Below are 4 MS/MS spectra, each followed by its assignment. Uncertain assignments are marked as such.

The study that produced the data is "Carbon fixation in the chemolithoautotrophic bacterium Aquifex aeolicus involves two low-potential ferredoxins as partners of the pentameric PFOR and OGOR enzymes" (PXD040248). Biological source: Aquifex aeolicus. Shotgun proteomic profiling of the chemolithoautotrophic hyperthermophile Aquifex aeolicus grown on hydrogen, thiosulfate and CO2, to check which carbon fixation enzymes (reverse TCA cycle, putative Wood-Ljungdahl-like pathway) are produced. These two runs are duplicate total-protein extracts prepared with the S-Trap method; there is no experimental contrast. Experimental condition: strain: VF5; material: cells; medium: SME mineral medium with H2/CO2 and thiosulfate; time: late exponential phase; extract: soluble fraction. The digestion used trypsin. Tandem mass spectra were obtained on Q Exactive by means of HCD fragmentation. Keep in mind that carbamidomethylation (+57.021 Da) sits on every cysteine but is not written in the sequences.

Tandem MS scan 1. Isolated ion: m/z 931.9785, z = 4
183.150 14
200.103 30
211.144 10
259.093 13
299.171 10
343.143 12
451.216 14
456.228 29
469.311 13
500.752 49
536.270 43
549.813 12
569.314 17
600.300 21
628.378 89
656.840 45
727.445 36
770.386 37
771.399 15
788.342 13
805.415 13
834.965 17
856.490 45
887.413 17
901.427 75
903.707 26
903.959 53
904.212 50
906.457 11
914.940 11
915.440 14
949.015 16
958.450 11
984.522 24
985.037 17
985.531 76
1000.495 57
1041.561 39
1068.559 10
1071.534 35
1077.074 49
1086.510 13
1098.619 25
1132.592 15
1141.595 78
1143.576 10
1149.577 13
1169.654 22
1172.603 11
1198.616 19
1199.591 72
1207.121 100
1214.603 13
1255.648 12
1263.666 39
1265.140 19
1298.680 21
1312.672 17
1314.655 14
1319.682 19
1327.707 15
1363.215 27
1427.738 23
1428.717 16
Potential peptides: {"PIGGMISNMVAQLMEANALDKIEEALEEVPRVEK": 0.65, "IPGGMISNMVAQLMEANALDKIEEALEEVPRVEK": 0.10, "another sequence or form": 0.25}
The order of two neighbouring residues is in doubt.
Fragment annotation, assuming the first:
628.38 → y5
727.45 → y6 +V
856.49 → y7 +E
985.53 → y8 +E
1098.62 → y9 +L
549.81 → y9^2
1169.65 → y10 +A
1298.68 → y11 +E
1427.74 → y12 +E
834.97 → y14^2 +KI
949.02 → y16^2 +LD
984.52 → y17^2 +A
1041.56 → y18^2 +N
1077.07 → y19^2 +A
1141.60 → y20^2 +E
1207.12 → y21^2 +M
1263.67 → y22^2 +L
1327.71 → y23^2 +Q
1363.22 → y24^2 +A
211.14 → b2 +PI
456.23 → b5 +GGM
569.31 → b6 +I
770.39 → b8 +SN
901.43 → b9 +M
1000.50 → b10 +V
1071.53 → b11 +A
1199.59 → b12 +Q
1312.67 → b13 +L
1149.58 → b22^2
1068.56 → y19-NH3^2
1132.59 → y20-H2O^2
1198.62 → y21-NH3^2
183.15 → a2
200.10 → internal AQ
259.09 → internal EE
299.17 → internal VAQ

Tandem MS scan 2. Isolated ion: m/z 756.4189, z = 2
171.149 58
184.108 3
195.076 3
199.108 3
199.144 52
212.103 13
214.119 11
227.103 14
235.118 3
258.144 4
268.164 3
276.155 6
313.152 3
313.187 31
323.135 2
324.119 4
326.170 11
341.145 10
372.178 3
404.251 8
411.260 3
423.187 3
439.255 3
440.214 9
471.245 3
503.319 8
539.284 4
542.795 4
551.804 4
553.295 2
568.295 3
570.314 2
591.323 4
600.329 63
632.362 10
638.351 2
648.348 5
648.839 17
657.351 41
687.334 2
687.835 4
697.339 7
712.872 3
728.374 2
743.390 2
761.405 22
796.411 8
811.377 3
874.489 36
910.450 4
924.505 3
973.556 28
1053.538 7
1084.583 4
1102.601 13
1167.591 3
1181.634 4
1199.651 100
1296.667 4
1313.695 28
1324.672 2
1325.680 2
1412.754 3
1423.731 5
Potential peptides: {"VVNPEVIEEVKEK": 0.99}
Fragment annotation:
276.16 → y2 +EK
404.25 → y3 +K
503.32 → y4 +V
632.36 → y5 +E
761.41 → y6 +E
874.49 → y7 +I
973.56 → y8 +V
1102.60 → y9 +E
551.80 → y9^2
1199.65 → y10 +P
600.33 → y10^2
1313.70 → y11 +N
657.35 → y11^2
1412.75 → y12 +V
199.14 → b2 +VV
313.19 → b3 +N
539.28 → b5 +PE
638.35 → b6 +V
258.14 → y2-H2O
743.39 → y6-H2O
1084.58 → y9-H2O
542.80 → y9-H2O^2
1181.63 → y10-H2O
591.32 → y10-H2O^2
1296.67 → y11-NH3
648.35 → y11-H2O^2
648.84 → y11-NH3^2
171.15 → a2
184.11 → internal NP-CO
199.11 → internal PE-CO
212.10 → internal NP
214.12 → internal VN
227.10 → internal PE
323.14 → internal NPE-H2O
326.17 → internal PEV
341.15 → internal NPE
372.18 → internal IEE
439.26 → internal PEVI
440.21 → internal VNPE
471.25 → internal EVIE
568.30 → internal PEVIE
697.34 → internal PEVIEE

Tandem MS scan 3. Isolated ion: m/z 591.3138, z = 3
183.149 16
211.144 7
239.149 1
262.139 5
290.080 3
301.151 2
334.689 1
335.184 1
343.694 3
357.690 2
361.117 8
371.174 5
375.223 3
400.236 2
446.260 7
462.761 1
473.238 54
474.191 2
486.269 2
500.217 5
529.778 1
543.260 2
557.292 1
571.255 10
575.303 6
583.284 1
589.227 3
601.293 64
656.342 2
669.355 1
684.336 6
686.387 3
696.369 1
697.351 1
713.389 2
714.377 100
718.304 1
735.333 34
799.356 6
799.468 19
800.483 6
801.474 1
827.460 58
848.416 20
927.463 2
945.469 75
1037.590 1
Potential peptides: {"VRTEDLLPLCEALDK": 0.99}
Fragment annotation:
262.14 → y2 +DK
375.22 → y3 +L
446.26 → y4 +A
575.30 → y5 +E
735.33 → y6 +C
848.42 → y7 +L
945.47 → y8 +P
473.24 → y8^2
529.78 → y9^2 +L
486.27 → b4
601.29 → b5 +D
301.15 → b5^2
714.38 → b6 +L
357.69 → b6^2
827.46 → b7 +L
462.76 → b8^2 +P
1037.59 → b9 +L
557.29 → y5-H2O
718.30 → y6-NH3
927.46 → y8-H2O
239.15 → b2-NH3
583.28 → b5-H2O
696.37 → b6-H2O
697.35 → b6-NH3
799.47 → a7
183.15 → internal LP-CO
211.14 → internal LP
290.08 → internal CE
361.12 → internal CEA
371.17 → internal PLC
500.22 → internal PLCE
571.26 → internal PLCEA
684.34 → internal PLCEAL

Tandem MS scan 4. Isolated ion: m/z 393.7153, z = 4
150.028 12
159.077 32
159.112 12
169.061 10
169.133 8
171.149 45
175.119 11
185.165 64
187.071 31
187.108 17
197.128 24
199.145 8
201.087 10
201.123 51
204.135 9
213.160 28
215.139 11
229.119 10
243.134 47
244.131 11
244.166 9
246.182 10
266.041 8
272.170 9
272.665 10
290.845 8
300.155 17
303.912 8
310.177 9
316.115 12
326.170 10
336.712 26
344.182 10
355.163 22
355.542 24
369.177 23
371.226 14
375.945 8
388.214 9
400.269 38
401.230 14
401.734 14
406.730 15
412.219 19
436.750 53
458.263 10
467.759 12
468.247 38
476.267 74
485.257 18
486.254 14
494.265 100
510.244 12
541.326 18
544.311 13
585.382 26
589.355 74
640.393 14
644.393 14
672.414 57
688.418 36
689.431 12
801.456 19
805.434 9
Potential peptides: {"IEGVSVDAESGKPRK": 0.99}
Fragment annotation:
400.27 → y3 +PRK
585.38 → y5 +GK
672.41 → y6 +S
336.71 → y6^2
801.46 → y7 +E
401.23 → y7^2
436.75 → y8^2 +A
494.27 → y9^2 +D
243.13 → b2 +IE
300.16 → b3 +G
486.25 → b5 +VS
485.26 → y9-H2O^2
468.25 → b5-H2O
215.14 → a2
458.26 → a5
316.12 → internal DAE
401.73 → y7^2 isotope